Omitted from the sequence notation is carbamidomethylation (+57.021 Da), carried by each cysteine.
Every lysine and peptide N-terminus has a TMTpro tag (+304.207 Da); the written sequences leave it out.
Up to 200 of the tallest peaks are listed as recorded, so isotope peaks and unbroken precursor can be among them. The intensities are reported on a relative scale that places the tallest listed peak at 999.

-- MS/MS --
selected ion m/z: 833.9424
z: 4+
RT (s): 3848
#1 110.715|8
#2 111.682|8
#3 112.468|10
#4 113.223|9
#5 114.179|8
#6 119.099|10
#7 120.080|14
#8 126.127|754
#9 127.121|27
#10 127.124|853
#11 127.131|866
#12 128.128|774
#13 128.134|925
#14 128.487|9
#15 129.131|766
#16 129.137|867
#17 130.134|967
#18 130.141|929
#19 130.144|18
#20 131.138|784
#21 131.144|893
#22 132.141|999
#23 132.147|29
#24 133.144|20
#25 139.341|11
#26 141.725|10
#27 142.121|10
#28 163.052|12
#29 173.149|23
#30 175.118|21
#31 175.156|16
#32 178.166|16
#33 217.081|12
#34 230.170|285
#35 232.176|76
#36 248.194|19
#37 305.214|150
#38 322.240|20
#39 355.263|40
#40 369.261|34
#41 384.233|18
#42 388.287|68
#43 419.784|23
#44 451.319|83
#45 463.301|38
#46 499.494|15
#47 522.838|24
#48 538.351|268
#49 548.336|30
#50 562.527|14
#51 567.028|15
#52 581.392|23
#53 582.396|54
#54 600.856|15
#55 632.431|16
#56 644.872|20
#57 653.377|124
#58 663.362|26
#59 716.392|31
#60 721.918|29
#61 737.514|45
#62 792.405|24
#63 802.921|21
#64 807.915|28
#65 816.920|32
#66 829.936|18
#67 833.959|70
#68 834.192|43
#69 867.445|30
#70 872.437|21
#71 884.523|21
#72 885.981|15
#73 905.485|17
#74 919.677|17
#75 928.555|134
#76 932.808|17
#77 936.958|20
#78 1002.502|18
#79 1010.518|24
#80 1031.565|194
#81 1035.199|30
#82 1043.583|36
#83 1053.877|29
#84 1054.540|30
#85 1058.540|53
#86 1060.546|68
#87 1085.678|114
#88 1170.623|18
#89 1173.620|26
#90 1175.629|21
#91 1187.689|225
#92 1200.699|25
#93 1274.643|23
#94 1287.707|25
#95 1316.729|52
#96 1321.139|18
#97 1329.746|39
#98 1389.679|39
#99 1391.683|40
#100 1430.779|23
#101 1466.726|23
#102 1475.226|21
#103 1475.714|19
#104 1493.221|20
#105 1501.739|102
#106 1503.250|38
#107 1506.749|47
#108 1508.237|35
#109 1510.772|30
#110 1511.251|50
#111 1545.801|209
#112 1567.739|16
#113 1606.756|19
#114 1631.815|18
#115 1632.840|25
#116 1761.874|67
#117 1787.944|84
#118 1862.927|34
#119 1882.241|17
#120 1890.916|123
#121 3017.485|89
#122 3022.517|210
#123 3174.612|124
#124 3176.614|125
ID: KTSFDENDSEELEDKDSK, probability 99%
Elemental formula: C118[13C]28H234N26[15N]8O52 | Matched intensity: 81% | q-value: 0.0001 | Source protein: Eukaryotic translation initiation factor 5B (Eif5b, Q05D44) | Residues: 106-123
Peak assignments:
132.14 → reporter ion
130.13 → reporter ion
130.14 → reporter ion
128.13 → reporter ion
131.14 → reporter ion
129.14 → reporter ion
127.13 → reporter ion
127.12 → reporter ion
131.14 → reporter ion
128.13 → reporter ion
129.13 → reporter ion
126.13 → reporter ion
538.35 → y2
1187.69 → b5
1545.80 → b8
305.21 → intact tag
653.38 → y3
1890.92 → b11
1085.68 → y4
1787.94 → y10
451.32 → y1
1761.87 → b10
1316.73 → b6
737.51 → b1
1329.75 → y6
1389.68 → b16-NH3++
463.30 → b3++
369.26 → b1++
1862.93 → a11
816.92 → b9++
132.15 → reporter ion
721.92 → y7++
807.92 → b9-H2O++
127.12 → reporter ion
663.36 → int(DKD)
1632.84 → b9
1200.70 → y5
792.41 → int(EDKD)
419.78 → b2++
1430.78 → b7
872.44 → b10-H2O++
133.14 → reporter ion
936.96 → b11-H2O++
130.14 → reporter ion
1002.50 → b12++
600.86 → y5++
120.08 → imm F

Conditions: Sample species: Mus musculus. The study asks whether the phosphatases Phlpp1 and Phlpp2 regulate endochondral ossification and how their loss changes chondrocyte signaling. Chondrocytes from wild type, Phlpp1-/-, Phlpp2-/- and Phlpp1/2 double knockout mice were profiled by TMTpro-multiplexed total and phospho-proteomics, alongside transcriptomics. Experimental condition: material: chondrocytes; extract: total protein (unenriched); fraction: 10. Protease: trypsin. The data come from Orbitrap Fusion Lumos.